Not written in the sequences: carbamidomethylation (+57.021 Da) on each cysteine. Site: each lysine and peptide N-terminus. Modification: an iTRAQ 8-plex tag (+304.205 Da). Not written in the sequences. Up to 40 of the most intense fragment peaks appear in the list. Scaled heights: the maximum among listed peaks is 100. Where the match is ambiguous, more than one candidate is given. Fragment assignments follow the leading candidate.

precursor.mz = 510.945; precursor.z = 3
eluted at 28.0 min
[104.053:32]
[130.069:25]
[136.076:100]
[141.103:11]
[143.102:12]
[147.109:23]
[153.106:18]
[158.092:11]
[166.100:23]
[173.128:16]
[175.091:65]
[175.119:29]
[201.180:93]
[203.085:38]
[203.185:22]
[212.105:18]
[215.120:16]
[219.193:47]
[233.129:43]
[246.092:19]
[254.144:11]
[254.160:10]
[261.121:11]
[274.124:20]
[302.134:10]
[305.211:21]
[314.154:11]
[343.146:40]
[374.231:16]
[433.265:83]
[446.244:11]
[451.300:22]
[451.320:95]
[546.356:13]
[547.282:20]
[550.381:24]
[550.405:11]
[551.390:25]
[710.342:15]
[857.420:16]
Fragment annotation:
175.119,y1+
446.244,y4+
547.282,y5+
710.342,y6+
857.420,y7+
433.265,b1+
546.356,b2+
158.092,y1-NH3+
302.134,TEA internal
136.076,immonium Y
305.211,cleaved tag
Possible sequences:
1) QLQFYTEAAR 0.99
PTMs: only the fixed ones
Molecular formula: C62[13C]7H107N18[15N]O20
Theoretical neutral mass: 1529.8145 Da
Matched intensity: 29%
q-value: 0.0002
Precursor neutral mass: 1529.813 Da

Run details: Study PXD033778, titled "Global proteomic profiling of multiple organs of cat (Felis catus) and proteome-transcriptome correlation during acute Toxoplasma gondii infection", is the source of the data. The biological material was derived from Felis catus. Sample details: time: 7 days post-infection. The peptides result from digestion with trypsin. Analysis was carried out on TripleTOF 5600.